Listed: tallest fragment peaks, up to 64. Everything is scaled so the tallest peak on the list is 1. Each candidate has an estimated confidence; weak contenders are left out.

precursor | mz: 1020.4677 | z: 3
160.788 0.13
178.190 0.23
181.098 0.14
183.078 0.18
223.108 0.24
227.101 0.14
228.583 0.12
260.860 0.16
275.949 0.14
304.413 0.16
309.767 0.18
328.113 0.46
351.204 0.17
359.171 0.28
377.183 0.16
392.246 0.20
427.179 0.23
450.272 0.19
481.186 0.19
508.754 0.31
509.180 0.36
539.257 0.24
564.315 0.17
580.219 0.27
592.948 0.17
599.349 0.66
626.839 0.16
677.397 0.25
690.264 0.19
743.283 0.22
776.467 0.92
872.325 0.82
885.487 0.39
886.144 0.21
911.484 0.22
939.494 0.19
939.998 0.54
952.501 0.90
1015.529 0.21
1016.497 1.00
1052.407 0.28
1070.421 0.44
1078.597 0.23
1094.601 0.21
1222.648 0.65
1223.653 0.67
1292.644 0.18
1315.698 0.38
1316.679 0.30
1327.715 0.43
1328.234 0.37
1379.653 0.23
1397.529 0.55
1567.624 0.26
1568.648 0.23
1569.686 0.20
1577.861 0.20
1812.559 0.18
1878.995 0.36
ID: C(pyrocam)VEHAYEPTPDDVAISYLPLAHM(ox)FER [0.35]
Measured neutral mass: 3058.381 Da
Annotation:
328.11,internal PDD
427.18,internal PDDV
481.19,a4
508.75,y8^2
509.18,b4
580.22,b5
690.26,b12-18^2
743.28,b6
872.33,b7
952.50,y8-64
1016.50,y8
1052.41,b9-18
1070.42,b9
1292.64,y10
1397.53,b12
1567.62,b14

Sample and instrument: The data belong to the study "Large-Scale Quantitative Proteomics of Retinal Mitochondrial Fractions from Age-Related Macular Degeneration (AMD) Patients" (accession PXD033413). This one is from Homo sapiens. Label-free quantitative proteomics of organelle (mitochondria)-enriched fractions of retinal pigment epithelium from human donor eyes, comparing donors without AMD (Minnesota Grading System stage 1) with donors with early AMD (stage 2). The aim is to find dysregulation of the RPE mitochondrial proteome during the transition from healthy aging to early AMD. Conditions of this sample: material: retinal pigment epithelium, organelle-enriched fraction; clinical group: no AMD (Minnesota Grading System stage 1). Digested with trypsin. Instrument for these spectra: Orbitrap Fusion Lumos.